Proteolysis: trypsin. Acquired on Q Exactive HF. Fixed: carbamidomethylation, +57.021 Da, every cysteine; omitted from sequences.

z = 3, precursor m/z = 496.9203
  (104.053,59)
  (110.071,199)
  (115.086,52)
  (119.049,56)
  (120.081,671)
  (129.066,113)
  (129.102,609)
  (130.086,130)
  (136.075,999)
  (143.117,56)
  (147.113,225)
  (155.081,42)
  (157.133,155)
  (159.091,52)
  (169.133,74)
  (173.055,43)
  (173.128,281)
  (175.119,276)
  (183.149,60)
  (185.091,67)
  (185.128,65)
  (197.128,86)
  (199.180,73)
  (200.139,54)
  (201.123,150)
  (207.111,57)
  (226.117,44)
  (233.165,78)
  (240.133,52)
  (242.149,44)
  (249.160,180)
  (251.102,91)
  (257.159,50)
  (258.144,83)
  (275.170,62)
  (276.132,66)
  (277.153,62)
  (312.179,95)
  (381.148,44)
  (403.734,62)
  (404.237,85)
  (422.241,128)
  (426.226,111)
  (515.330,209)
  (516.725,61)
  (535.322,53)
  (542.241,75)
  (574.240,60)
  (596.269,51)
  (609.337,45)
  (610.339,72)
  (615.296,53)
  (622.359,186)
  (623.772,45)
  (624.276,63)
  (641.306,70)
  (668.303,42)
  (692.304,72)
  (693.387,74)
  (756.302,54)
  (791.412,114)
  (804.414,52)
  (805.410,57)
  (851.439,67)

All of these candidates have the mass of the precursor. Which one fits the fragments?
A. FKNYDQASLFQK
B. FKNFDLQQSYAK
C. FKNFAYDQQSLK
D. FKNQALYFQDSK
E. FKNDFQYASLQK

Candidate A.

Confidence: 99%
Peaks accounted for:
147.113: y1
275.170: y2
422.241: y3
535.322: y4
622.359: y5
693.387: y6
668.303: b5
129.102: y1-H2O
130.086: y1-NH3
257.159: y2-H2O
258.144: y2-NH3
804.414: y7-NH3
120.081: imm F
136.075: imm Y